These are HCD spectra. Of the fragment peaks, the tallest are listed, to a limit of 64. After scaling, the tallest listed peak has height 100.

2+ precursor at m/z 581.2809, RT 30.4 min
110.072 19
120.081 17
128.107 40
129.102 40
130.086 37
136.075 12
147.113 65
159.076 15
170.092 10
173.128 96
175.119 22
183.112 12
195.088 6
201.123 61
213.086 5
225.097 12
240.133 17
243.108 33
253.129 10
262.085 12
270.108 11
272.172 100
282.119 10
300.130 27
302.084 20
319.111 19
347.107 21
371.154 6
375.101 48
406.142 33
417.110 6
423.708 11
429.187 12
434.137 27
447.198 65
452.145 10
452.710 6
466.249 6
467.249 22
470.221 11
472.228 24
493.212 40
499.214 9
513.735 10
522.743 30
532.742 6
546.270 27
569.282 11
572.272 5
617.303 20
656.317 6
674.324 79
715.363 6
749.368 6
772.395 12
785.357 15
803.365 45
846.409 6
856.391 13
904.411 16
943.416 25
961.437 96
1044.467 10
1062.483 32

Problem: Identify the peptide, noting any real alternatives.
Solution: {"VTGTEGAVFGHS": "99%"}

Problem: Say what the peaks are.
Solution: 110.072 immonium H, 120.081 immonium F, 159.076 int TG, 173.128 a_2, 183.112 b_2-H2O, 195.088 int GH, 201.123 b_2, 225.097 y_2-H2O, 240.133 b_3-H2O, 243.108 y_2, 282.119 y_3-H2O, 300.130 y_3, 429.187 y_4-H2O, 447.198 y_4, 452.710 y_9++, 470.221 b_5-H2O, 522.743 y_11-H2O++, 546.270 y_5, 572.272 parent-H2O++, 617.303 y_6, 656.317 y_7-H2O, 674.324 y_7, 715.363 b_8, 785.357 y_8-H2O, 803.365 y_8, 904.411 y_9, 943.416 y_10-H2O, 961.437 y_10, 1044.467 y_11-H2O, 1062.483 y_11

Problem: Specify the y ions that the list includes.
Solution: y2, y3, y4, y5, y6, y7, y8, y9, y10 and y11.

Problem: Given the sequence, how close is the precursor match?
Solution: Since the calculated m/z is 581.2804, the error works out to +0.9 ppm.